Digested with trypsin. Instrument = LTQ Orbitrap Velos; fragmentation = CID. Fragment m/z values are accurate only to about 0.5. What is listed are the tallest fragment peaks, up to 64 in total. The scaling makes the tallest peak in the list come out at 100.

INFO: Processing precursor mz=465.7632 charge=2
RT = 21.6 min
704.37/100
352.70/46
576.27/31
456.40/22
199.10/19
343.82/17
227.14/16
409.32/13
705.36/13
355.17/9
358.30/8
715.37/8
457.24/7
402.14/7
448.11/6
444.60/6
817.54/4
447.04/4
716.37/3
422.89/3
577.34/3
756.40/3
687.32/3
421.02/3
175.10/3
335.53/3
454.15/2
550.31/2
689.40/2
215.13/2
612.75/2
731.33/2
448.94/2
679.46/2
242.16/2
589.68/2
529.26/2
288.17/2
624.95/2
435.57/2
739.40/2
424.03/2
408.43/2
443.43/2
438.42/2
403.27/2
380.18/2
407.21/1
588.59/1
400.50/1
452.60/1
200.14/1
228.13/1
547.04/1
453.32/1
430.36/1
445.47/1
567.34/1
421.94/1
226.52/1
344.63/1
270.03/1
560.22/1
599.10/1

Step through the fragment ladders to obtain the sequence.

The 2+ precursor at m/z 465.7632 corresponds to a neutral mass of 929.512 Da.

y fragments, read from the C-terminus, starting with one water and one proton (19.018):
y1 175.10: +156.08 = R
y3 402.14: +227.04 = tentatively A + R, or K/Q + V, or L/I + N, order unknown
y4 576.27: +174.13 = C(+71.04)
y5 704.37: +128.10 = K/Q
y6 817.54: +113.17 = L/I
MH+ - last y ion: 112.98 = L/I

b fragments, read from the N-terminus, starting with one proton (1.007):
b2 227.14: +226.13 = tentatively E + P, or L/I + L/I, order unknown
b3 355.17: +128.03 = K/Q
b 756.40: +401.23 = a gap that this step does not resolve
Mass difference, last b ion to MH+ minus H2O: 156.11 = R

These steps get as far as LL(K/Q)C(+71.04)[227.04]R, leaving the gaps open. L is written for L/I.

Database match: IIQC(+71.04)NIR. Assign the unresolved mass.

227.04: NI, 227.127 by calculation
Total: 929.512 Da calculated, 929.512 Da from the precursor.

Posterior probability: 99%
Marked peaks: 175.10 is y1; 199.10 is a2; 227.14 is b2; 352.70 is y5^2+; 355.17 is b3; 402.14 is y3; 403.27 is y3 isotope; 409.32 is y6^2+; 576.27 is y4; 577.34 is y4 isotope; 687.32 is y5-NH3; 704.37 is y5; 705.36 is y5 isotope; 756.40 is b6; 817.54 is y6